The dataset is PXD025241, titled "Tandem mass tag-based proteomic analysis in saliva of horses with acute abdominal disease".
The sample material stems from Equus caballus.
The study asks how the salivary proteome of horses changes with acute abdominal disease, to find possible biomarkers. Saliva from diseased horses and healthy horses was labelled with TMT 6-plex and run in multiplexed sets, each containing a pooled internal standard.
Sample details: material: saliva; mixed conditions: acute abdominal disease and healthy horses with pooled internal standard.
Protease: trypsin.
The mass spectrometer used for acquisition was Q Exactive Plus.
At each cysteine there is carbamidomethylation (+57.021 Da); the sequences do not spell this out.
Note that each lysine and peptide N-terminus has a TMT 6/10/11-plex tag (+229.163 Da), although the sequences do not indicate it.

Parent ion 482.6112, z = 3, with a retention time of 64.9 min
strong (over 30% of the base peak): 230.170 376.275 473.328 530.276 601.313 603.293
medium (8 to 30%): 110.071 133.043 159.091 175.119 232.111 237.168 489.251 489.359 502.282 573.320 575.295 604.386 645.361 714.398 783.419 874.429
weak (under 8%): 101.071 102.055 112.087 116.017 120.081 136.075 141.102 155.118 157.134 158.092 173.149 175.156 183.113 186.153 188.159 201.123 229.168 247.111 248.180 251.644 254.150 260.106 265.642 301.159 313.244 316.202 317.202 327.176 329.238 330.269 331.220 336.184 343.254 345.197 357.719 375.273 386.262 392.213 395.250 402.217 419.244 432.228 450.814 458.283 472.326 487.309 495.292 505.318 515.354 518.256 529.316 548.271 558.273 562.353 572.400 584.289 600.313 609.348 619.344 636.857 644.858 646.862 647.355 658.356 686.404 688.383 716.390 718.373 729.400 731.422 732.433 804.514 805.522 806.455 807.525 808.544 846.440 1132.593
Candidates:
1) DGQAICVPK | 99%
Elemental formula: C57[13C]8H110N14[15N]2O18S
Precursor error: +0.3 ppm
Backbone bonds with an ion: 8 of 8
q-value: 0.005
Annotated peaks:
376.275 y1
473.328 y2
237.168 y2++
572.400 y3
732.433 y4
345.197 b1
402.217 b2
530.276 b3
601.313 b4
714.398 b5
874.429 b6
584.289 b4-NH3
317.202 a1
502.282 a3
573.320 a4
686.404 a5
232.111 internal CV-CO
260.106 internal CV
101.071 immonium Q
133.043 immonium C(cam)
230.170 cleaved tag